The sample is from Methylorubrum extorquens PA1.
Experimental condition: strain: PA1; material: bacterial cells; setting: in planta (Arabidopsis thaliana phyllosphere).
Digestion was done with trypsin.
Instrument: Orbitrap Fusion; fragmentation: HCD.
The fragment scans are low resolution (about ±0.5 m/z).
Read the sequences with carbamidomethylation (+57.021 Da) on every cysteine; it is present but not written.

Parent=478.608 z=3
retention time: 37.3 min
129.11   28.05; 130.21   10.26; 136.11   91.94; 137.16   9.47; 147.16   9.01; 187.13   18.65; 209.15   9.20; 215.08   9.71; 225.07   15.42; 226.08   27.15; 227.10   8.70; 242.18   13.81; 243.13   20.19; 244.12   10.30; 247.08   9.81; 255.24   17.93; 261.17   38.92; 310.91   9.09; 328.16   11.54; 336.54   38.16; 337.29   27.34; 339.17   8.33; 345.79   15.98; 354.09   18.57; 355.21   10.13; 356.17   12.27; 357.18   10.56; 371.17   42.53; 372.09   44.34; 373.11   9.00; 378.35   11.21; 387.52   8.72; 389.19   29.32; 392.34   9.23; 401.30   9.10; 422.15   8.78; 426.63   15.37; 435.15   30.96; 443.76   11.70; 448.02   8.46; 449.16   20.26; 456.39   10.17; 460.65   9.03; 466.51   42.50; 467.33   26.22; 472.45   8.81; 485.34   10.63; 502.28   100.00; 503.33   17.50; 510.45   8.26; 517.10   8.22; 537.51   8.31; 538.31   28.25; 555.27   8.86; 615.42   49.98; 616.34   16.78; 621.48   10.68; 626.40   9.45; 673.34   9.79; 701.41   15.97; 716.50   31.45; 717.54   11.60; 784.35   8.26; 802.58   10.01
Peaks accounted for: {"502.28": "y4+", "136.11": "immonium Y", "615.42": "y5+", "371.17": "b3+", "261.17": "y2+", "716.50": "y6+", "389.19": "y3+", "538.31": "b5-NH3+", "129.11": "y1-H2O+", "226.08": "b2-NH3+", "503.33": "y4+ 13C", "616.34": "y5+ 13C", "225.07": "b2-H2O+", "717.54": "y6+ 13C", "215.08": "a2+", "147.16": "y1+", "555.27": "b5+"}
Hits:
#1 QNKLAYTLIQNK | secure
Modified residues: none
Monoisotopic mass: 1432.8038 Da
Share of listed intensity explained: 45%
Backbone bonds with an ion: 8 of 11
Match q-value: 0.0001
Measured neutral mass: 1432.802 Da
Residues the ladder does not order: Q1-K3, L4-A5